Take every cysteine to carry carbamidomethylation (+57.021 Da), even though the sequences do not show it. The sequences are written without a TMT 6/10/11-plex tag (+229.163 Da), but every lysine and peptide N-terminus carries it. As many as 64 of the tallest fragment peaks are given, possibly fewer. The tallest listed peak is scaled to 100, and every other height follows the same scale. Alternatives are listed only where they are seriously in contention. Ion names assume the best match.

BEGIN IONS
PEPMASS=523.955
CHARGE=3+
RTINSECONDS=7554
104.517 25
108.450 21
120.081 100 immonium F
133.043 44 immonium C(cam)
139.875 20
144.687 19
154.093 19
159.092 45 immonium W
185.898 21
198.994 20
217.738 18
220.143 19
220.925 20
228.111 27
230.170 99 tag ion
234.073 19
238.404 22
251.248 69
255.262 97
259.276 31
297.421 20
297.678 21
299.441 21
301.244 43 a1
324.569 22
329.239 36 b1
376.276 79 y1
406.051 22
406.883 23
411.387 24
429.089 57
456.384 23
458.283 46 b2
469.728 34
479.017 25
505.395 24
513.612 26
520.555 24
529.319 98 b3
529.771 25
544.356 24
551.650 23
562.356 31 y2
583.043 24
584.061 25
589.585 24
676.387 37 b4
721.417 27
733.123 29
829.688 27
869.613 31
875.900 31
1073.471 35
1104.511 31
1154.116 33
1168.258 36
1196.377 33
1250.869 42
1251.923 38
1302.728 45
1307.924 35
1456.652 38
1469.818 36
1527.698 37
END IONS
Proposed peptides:
1. VEAFCATWK | 98%
Elemental formula: C67[13C]8H114N14[15N]2O18S
Theoretical neutral mass: 1568.8427 Da
Matched intensity: 30%
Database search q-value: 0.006
Species: Cyprinodon variegatus
Neutral mass: 1568.843 Da
Residues whose order the peaks leave open: C5-T7

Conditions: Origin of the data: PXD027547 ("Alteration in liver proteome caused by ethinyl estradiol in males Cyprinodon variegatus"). Species sampled: Cyprinodon variegatus. The proteins had been digested by trypsin. Acquired on LTQ Orbitrap Elite.